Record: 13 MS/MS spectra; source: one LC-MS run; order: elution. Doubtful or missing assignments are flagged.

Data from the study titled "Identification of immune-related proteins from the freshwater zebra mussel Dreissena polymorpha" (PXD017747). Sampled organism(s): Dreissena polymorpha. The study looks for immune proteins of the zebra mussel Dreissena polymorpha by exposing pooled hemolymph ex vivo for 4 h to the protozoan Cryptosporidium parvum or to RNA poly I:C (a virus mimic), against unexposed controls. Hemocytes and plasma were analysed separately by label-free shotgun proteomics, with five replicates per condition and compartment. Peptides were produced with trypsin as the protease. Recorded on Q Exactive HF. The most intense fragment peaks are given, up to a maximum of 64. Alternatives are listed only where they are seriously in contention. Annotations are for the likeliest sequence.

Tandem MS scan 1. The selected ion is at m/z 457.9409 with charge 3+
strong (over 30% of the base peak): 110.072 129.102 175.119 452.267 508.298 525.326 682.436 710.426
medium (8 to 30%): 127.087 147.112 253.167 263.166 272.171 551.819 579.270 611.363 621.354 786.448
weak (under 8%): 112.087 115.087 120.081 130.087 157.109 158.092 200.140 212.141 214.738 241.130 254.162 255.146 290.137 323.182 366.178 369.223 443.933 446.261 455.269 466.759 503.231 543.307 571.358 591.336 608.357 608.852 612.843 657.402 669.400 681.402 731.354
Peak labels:
imm H	110.072
imm R-NH3	112.087
b2-NH3++	127.087
y1-H2O+	157.109
y1-NH3+	158.092
y1+	175.119
b4-NH3++	212.141
b2-NH3+	253.167
y2-H2O+	254.162
y2-NH3+	255.146
y4++	263.166
y2+	272.171
y5-NH3++	323.182
precursor-NH3+++	452.267
y8++	466.759
y4-NH3+	508.298
y4+	525.326
y10-NH3++	543.307
y10++	551.819
b6+	611.363
y11-NH3++	621.354
a7+	682.436
b7+	710.426
ID: IRGINGVHPRPR
Estimated confidence: 95%
Elemental formula: C59H102N24O14
Matched intensity: 67%
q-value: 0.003
Protein's organism: Dreissena polymorpha

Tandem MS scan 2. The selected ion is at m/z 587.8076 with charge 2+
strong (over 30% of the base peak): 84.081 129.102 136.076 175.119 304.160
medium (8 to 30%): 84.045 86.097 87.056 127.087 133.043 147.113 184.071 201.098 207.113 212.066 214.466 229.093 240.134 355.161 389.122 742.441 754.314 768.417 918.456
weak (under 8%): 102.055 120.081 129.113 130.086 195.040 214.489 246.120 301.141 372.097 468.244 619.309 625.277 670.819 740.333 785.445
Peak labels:
imm E-H2O	84.045
imm K-NH3	84.081
imm L/I	86.097
imm E	102.055
imm R	129.113
y1+	175.119
b2-NH3+	240.134
y2+	304.160
y5+	619.309
y8+	918.456
ID: KQAEVSLDER
Estimated confidence: 85%
Elemental formula: C48H83N15O19
Matched intensity: 36%
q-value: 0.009
Protein's organism: Dreissena polymorpha

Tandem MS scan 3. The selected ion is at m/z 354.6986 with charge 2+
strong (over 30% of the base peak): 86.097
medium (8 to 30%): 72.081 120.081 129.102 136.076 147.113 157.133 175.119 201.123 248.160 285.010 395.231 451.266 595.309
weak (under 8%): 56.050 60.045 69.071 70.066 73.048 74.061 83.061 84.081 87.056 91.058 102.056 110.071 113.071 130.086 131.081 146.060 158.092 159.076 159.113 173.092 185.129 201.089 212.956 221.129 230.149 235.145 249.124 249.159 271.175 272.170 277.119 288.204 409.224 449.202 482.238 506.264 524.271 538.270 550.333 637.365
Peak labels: no ion series assigned
ID: unidentified

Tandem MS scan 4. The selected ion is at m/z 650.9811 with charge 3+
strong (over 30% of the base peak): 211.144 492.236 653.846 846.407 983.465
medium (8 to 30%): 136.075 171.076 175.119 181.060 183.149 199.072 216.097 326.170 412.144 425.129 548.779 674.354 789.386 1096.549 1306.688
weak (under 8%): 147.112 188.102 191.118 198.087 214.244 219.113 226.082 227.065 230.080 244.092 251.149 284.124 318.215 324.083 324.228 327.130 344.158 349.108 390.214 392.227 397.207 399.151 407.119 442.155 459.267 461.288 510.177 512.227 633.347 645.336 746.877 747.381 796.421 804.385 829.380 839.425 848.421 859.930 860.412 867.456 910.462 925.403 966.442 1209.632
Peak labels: no ion series assigned
ID: no reliable match

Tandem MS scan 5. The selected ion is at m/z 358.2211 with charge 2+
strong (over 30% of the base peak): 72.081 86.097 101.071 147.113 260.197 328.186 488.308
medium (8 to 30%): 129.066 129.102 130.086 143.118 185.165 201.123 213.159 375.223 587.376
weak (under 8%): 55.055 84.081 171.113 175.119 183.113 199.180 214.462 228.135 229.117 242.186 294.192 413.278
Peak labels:
imm V	72.081
imm K-NH3	84.081
imm L/I	86.097
a2+	101.071
b2+	129.066
y1-H2O+	129.102
y1-NH3+	130.086
internal-AV-CO	143.118
y1+	147.113
internal-AV	171.113
internal-VL-CO	185.165
internal-LD-CO	201.123
internal-VL	213.159
b3+	228.135
internal-LD	229.117
y2-H2O+	242.186
y2+	260.197
y5++	294.192
internal-VLD	328.186
y3+	375.223
y4+	488.308
y5+	587.376
ID: GAVLDIK
Estimated confidence: 85%
Elemental formula: C32H58N8O10
Matched intensity: 96%
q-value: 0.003
Protein's organism: Dreissena polymorpha

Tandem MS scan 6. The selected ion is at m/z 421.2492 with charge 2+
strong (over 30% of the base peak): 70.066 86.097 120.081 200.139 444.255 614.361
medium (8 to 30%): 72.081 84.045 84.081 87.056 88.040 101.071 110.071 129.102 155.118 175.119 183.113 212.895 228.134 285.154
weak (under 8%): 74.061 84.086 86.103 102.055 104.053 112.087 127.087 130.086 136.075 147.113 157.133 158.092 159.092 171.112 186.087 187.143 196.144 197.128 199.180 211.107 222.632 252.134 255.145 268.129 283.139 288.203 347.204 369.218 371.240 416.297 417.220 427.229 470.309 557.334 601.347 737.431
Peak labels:
imm P	70.066
imm T	74.061
imm L/I	86.097
a1+	87.056
imm R-NH3	112.087
y1-NH3+	158.092
internal-IG	171.112
y1+	175.119
a2+	200.139
b2-NH3+	211.107
b2+	228.134
b3-NH3+	268.129
b3+	285.154
y2+	288.203
y5+	557.334
y6+	614.361
ID: NIGTAPLR
Estimated confidence: 35%

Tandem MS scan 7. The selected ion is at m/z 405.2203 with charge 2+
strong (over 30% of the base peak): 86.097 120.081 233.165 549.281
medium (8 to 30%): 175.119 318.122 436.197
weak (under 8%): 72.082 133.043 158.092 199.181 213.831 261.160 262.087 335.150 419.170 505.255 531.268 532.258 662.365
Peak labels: no ion series assigned
ID: no reliable match

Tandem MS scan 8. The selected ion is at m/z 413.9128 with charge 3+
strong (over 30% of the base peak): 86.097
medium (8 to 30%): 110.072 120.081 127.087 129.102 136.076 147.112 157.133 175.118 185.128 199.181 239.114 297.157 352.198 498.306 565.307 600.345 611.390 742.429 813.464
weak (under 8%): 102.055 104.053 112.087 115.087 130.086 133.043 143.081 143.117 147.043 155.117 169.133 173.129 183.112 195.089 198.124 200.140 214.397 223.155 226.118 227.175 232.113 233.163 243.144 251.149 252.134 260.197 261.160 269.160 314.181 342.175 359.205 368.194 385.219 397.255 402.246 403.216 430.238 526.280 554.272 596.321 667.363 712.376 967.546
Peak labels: no ion series assigned
ID: unidentified

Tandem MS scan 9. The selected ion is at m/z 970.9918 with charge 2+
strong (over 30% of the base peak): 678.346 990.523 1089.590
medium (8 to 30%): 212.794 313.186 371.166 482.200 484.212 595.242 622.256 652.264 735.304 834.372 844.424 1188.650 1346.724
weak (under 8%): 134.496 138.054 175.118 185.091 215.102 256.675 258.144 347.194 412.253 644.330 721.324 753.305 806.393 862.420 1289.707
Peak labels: no ion series assigned
ID: no reliable match

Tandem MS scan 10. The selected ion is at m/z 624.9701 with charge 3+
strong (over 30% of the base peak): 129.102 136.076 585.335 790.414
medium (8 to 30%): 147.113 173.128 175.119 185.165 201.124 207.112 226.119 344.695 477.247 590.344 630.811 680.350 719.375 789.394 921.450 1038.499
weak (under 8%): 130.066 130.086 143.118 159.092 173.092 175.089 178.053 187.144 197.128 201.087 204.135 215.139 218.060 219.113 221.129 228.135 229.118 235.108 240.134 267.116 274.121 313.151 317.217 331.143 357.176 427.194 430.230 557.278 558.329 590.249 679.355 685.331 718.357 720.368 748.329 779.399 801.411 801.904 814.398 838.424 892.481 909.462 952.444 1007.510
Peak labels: no ion series assigned
ID: no reliable match

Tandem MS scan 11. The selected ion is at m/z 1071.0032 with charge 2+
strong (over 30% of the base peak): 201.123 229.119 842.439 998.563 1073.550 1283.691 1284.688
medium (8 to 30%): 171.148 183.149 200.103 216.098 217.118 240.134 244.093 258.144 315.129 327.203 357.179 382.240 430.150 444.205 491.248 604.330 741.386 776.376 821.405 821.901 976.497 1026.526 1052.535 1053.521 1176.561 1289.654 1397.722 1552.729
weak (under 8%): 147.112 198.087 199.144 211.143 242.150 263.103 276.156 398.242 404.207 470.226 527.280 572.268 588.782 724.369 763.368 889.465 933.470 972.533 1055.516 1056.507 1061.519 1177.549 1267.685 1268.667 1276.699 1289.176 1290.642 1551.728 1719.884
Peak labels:
a2+	171.148
b2+	199.144
y3-H2O+	258.144
y3+	276.156
b3+	327.203
b4+	398.242
b5+	527.280
y6-H2O+	572.268
b10++	588.782
b13++	776.376
b8+	933.470
b9+	1061.519
b10+	1176.561
b11+	1289.654
b13+	1551.728
b13+ isotope	1552.729
ID: VVQAEKYDQDLFDAQDLSG
Estimated confidence: 98%
Elemental formula: C93H141N23O35
Matched intensity: 18%
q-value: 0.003
Protein's organism: Dreissena polymorpha

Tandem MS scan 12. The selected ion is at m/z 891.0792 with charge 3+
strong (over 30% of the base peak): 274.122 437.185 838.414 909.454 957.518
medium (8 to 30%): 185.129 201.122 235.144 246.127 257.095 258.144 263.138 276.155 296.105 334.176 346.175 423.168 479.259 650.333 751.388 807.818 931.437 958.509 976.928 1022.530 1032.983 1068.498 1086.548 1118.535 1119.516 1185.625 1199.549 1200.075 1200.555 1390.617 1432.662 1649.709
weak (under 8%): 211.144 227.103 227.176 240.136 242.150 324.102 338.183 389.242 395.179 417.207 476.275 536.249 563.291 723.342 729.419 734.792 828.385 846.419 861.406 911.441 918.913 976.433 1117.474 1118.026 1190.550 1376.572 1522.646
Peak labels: no ion series assigned
ID: no reliable match

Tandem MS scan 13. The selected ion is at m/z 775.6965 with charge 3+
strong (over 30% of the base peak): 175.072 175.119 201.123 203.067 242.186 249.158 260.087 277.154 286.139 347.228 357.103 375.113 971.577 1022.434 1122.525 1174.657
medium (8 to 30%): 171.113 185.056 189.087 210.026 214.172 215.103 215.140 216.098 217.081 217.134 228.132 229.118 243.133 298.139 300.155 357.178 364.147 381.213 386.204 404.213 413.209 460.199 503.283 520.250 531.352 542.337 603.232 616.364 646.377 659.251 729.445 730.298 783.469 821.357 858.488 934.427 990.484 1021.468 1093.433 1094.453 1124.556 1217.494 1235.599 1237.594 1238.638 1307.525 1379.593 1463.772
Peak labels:
a2+	175.072
b2-H2O+	185.056
y2-H2O+	201.123
b2+	203.067
b3+	260.087
internal-GDI	286.139
internal-EAV	300.155
y3+	347.228
b4-H2O+	357.103
internal-AVDA	357.178
b4+	375.113
y5+	531.352
b6+	603.232
y6+	646.377
b11+	1217.494
y13+	1463.772
ID: SDGDIDVC(cam)HFAYEAVDALKLS
Estimated confidence: 90%
Elemental formula: C101H153N25O36S
Matched intensity: 36%
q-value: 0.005
Protein's organism: Dreissena polymorpha